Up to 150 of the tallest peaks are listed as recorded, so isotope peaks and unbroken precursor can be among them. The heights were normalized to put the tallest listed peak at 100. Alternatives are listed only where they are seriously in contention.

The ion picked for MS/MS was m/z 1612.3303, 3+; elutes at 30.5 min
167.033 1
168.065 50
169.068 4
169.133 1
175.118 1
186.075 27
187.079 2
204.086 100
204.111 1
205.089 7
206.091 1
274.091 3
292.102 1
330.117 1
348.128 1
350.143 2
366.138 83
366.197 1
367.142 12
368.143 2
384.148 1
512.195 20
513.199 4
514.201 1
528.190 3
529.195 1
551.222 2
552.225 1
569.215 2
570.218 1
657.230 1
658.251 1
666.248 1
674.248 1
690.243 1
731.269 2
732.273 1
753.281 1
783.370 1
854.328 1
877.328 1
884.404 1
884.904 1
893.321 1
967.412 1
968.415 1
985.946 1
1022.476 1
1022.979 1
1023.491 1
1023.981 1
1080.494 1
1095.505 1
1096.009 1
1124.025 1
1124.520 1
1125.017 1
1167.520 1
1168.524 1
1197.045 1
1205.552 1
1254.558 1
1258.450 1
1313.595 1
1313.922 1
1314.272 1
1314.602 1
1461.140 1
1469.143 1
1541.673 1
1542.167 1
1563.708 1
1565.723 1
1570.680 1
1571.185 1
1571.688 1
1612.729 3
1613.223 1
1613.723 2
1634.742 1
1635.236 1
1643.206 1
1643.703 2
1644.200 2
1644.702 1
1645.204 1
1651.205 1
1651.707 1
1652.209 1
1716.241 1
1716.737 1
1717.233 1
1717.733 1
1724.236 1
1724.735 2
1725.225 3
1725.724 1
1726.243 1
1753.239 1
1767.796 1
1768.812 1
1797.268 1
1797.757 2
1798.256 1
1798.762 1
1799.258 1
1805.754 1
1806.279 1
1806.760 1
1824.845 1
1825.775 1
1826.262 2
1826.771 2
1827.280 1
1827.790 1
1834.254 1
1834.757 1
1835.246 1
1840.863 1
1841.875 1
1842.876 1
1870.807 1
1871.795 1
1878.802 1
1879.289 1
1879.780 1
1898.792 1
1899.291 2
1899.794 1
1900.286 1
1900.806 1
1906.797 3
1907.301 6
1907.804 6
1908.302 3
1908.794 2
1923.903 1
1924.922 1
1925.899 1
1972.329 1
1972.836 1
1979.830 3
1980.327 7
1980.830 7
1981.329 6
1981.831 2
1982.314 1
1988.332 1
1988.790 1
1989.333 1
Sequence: no reliable match
Precursor neutral mass: 4833.969 Da

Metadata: Digested with trypsin. Fragmentation was done with HCD.